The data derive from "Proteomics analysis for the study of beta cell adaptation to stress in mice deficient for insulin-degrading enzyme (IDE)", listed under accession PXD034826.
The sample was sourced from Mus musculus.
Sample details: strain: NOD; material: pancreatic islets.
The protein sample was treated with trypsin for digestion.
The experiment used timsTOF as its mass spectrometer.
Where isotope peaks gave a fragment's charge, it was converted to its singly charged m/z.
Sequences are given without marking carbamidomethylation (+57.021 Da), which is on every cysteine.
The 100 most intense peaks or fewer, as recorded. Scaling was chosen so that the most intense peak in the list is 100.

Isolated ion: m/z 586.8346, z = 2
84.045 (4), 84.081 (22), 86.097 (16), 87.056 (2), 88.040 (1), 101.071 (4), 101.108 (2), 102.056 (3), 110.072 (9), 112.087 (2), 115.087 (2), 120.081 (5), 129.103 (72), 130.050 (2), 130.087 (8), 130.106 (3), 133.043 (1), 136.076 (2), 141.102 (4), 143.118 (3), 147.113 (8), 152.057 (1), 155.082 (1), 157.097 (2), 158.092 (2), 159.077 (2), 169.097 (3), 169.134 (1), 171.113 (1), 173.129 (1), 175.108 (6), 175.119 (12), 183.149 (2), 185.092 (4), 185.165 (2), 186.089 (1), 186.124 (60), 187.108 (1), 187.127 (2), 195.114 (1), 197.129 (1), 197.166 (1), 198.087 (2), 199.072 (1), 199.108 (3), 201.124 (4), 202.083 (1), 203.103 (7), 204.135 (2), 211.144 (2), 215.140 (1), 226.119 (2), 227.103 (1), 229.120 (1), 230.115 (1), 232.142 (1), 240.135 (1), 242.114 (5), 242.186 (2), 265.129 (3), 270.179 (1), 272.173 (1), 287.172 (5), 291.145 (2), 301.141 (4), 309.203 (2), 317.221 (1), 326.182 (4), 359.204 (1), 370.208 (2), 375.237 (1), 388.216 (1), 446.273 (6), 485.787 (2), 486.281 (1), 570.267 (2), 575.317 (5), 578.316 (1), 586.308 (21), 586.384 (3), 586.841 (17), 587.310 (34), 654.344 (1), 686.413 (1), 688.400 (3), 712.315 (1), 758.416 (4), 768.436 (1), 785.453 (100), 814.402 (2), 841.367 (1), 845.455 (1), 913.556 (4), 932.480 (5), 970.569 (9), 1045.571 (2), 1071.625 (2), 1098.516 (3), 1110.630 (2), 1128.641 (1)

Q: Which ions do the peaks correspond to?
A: 175.119 -> y1 +R, 375.237 -> y3 +SI, 446.273 -> y4 +A, 575.317 -> y5 +E, 688.400 -> y6 +I, 785.453 -> y7 +P, 913.556 -> y8 +K, 970.569 -> y9 +G, 485.787 -> y9^2+, 1071.625 -> y10 +T, 203.103 -> b2 +TT, 388.216 -> b4 +GK, 158.092 -> y1-NH3, 768.436 -> y7-NH3, 185.092 -> b2-H2O, 242.114 -> b3-H2O, 370.208 -> b4-H2O, 175.108 -> a2, 287.172 -> internal TGK, 84.045 -> imm. E-H2O, 84.081 -> imm. K-NH3, 86.097 -> imm. L/I, 101.108 -> imm. K, 102.056 -> imm. E, 112.087 -> imm. R-NH3

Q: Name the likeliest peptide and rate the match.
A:
1. TTGKPIEASIR [99%]

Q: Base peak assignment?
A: The ion y7 gives the peak at m/z 785.453; it corresponds to the last 7 residues (PIEASIR), charge 1+.

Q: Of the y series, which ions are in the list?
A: y1, y3, y4, y5, y6, y7, y8, y9 and y10.

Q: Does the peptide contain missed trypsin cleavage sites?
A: The peptide contains none.

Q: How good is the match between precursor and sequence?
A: Error -1.2 ppm vs. calculated m/z 586.8353.